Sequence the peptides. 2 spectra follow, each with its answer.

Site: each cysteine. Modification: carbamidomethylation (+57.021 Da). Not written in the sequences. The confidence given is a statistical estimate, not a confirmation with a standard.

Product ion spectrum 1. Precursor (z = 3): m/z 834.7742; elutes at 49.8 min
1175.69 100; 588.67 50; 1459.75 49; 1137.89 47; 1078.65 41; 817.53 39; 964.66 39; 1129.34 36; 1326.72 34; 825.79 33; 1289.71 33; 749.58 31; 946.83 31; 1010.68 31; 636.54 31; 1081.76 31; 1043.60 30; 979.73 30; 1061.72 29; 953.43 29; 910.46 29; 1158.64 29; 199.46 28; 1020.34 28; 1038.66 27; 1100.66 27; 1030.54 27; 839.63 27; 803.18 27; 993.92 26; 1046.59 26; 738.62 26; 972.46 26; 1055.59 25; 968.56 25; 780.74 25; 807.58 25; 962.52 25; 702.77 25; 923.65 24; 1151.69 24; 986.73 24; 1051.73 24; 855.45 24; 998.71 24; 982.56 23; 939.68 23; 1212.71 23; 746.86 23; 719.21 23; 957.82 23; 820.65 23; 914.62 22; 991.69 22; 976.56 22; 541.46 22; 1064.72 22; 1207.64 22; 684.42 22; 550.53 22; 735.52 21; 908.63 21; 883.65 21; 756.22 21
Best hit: LIGDAAKNQVAMNPNNTIFDAKR picked at isotope +1
Est. probability: 90%
Protein: Heat shock-related 70 kDa protein 2 (HSPA2, A0A6J0UB74)
Location: 51-73
Organism: Pogona vitticeps
Fragment ions:
541.46 → b6 or b11(2+)
588.67 → y10(2+)
636.54 → y5
746.86 → y13(2+)
749.58 → y6
817.53 → b16-18(2+)
883.65 → a9
964.66 → y8
1010.68 → b10
1055.59 → b20-18(2+)
1061.72 → y9-17
1064.72 → b20(2+) or b11-17
1078.65 → y9
1081.76 → b11
1129.34 → y21-18(2+)
1137.89 → y21(2+)
1158.64 → y10-17
1175.69 → y10
1212.71 → b12
1289.71 → y11
1326.72 → b13

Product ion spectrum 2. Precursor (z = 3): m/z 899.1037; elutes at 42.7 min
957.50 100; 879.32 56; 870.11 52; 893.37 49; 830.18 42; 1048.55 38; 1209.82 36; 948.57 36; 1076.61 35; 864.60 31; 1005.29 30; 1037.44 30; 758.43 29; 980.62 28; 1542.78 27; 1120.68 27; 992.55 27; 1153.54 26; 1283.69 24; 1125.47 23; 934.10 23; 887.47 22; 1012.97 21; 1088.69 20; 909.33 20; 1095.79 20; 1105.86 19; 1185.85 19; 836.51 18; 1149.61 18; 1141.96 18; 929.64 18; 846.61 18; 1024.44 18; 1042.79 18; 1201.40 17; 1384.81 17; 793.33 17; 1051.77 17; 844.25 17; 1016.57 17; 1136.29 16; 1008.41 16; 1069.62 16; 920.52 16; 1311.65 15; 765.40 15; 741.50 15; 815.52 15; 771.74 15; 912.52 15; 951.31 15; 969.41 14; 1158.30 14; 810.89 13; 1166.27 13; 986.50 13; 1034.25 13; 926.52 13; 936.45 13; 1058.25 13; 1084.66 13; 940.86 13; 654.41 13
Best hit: LREDEN(deam)AQPVGTTYQKTDAAVEMK
Est. probability: 90%
Precursor mass error: +3.2 ppm
Protein: Drebrin isoform X1 (DBN1, A0ABM5FKS5)
Location: 150-173
Organism: Pogona vitticeps
Fragment ions:
758.43 → b6
864.60 → y8
870.11 → y16(2+)
893.37 → precursor-18(3+)
934.10 → y17(2+)
957.50 → b8
992.55 → y9
1024.44 → b18(2+)
1095.79 → b20(2+)
1120.68 → y10
1136.29 → b21-18(2+)
1153.54 → b10
1209.82 → b22(2+)
1283.69 → y11
1311.65 → b12
1384.81 → y12
1542.78 → y14

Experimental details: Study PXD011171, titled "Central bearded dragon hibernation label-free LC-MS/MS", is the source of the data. Organism: Pogona vitticeps. The protein sample was treated with trypsin for digestion. Spectra were acquired on Orbitrap Fusion Lumos. Expect fragment mass errors of up to 0.5 m/z.